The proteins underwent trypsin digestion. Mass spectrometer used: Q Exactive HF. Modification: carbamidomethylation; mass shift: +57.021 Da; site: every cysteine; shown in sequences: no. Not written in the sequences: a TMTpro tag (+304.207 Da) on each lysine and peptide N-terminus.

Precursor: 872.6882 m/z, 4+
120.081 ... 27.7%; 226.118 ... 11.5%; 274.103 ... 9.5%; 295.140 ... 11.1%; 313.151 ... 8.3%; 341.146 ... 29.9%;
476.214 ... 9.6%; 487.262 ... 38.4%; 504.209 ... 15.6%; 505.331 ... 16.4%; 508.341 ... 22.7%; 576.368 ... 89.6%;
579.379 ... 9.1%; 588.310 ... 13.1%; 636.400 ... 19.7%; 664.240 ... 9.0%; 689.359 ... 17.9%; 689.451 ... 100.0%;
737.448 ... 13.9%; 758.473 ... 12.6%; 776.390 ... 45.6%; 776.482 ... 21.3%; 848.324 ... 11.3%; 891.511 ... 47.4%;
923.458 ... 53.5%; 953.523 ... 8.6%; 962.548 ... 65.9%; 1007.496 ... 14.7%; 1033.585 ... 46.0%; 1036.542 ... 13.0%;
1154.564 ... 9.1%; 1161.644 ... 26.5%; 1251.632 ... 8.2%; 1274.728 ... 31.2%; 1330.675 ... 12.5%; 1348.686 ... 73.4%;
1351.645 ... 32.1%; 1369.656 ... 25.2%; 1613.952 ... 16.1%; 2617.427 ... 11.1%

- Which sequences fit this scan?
  TVAISDAAQLPQDYCTTPGGTLFSTTPGGTR (99%)

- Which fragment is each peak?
  - y(5), 487.262
- y(6), 588.310
- y(7), 689.359
- y(8), 776.390
- y(9), 923.458
- y(10), 1036.542
- y(13), 1251.632
- y(14), 1348.686
- b(2), 505.331
- b(3), 576.368
- b(4), 689.451
- b(5), 776.482
- b(6), 891.511
- b(7), 962.548
- b(8), 1033.585
- b(9), 1161.644
- b(10), 1274.728
- y(14)-H2O, 1330.675
- b(5)-H2O, 758.473
- internal-PQ, 226.118
- internal-SDA, 274.103
- internal-TPGG, 313.151
- internal-PQD, 341.146
- internal-PQDY, 504.209
- internal-PQDYC, 664.240
- imm. F, 120.081